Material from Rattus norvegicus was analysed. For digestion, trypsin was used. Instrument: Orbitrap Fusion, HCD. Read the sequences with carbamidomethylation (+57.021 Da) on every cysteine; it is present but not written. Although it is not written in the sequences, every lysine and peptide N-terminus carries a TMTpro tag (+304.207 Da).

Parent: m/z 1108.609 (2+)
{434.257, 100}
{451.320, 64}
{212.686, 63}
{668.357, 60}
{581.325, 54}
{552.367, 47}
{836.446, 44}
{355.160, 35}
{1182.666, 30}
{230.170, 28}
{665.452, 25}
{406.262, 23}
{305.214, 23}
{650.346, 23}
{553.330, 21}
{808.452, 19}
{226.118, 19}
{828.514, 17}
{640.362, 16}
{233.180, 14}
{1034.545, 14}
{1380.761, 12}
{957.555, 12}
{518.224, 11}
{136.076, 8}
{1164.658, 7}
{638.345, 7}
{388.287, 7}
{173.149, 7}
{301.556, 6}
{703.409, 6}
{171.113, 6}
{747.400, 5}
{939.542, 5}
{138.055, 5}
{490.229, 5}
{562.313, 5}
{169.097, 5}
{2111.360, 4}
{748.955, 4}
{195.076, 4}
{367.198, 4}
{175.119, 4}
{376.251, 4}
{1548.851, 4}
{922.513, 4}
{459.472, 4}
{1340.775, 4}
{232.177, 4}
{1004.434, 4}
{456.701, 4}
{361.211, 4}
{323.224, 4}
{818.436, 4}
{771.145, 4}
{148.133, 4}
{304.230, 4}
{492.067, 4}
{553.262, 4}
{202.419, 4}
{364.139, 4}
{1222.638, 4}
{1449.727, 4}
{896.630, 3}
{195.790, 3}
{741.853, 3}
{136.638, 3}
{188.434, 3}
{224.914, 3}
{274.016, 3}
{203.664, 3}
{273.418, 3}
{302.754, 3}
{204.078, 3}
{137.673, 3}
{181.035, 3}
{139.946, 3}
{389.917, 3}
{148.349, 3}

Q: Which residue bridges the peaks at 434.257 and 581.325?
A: Spacing 147.068 -> phenylalanine (F), residue mass 147.068.

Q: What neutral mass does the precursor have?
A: Applying (m/z − 1.00728) × 2 yields 2215.203 Da.

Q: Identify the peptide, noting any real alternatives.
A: EFSPAPTPQEYLTK
Conf.: confident
Could also be: none close

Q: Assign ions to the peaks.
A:
| m/z | ion |
|---|---|
| 434.257 | b1 |
| 451.320 | y1 |
| 668.357 | b3 |
| 581.325 | b2 |
| 552.367 | y2 |
| 836.446 | b5 |
| 355.160 | internal PQE |
| 1182.666 | y7 |
| 665.452 | y3 |
| 406.262 | a1 |
| 305.214 | whole tag |
| 650.346 | b3-H2O |
| 553.330 | a2 |
| 808.452 | a5 |
| 226.118 | internal PQ |
| 828.514 | y4 |
| 640.362 | a3 |
| 1034.545 | b7 |
| 1380.761 | y9 |
| 957.555 | y5 |
| 518.224 | internal PQEY |
| 136.076 | imm. Y |
| 1164.658 | y7-H2O |
| 747.400 | b4-H2O |
| 939.542 | y5-H2O |
| 169.097 | internal PA |
| 367.198 | internal PAPT |
| 1548.851 | y11 |
| 553.262 | internal PTPQE |